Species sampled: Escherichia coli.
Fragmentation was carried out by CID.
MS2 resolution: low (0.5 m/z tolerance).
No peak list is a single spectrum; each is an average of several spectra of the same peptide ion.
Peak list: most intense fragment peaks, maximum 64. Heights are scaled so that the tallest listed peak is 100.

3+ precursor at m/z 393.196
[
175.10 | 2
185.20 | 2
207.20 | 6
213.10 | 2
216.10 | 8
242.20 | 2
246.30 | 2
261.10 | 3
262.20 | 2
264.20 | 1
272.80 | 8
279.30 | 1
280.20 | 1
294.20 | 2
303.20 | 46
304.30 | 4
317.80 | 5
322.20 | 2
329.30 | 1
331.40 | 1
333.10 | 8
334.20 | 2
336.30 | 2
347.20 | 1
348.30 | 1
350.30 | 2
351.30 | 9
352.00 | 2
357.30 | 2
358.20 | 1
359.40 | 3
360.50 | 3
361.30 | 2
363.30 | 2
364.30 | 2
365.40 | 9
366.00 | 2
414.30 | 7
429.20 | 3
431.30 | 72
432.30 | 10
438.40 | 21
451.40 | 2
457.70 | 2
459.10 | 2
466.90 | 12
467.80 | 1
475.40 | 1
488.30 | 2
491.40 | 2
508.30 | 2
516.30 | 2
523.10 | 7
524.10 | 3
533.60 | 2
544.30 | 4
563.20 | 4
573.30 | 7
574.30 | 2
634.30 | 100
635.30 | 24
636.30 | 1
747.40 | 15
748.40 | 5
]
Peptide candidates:
1. HFYDALQGAR, 99%
Mods: none; Monoisotopic mass: 1176.5676 Da; Matched intensity: 72%; Cleavages seen: 6 of 9; From protein: Tryptophan biosynthesis protein TrpCF (trpC, P00909); Position in protein: 39-48; Protein's organism: Escherichia coli; Stretches of unproven order: H1-D4
Peak annotations:
175.10,y1
246.30,y2
303.20,y3
431.30,y4
544.30,y5
272.80,y5(2+)
563.20,b4
634.30,b5
317.80,b5(2+)
747.40,b6
466.90,b8(2+)
365.40,b6-H2O(2+)
438.40,b7(2+) or y8-H2O(2+)
432.30,y4 M+1
635.30,b5 M+1
748.40,b6 M+1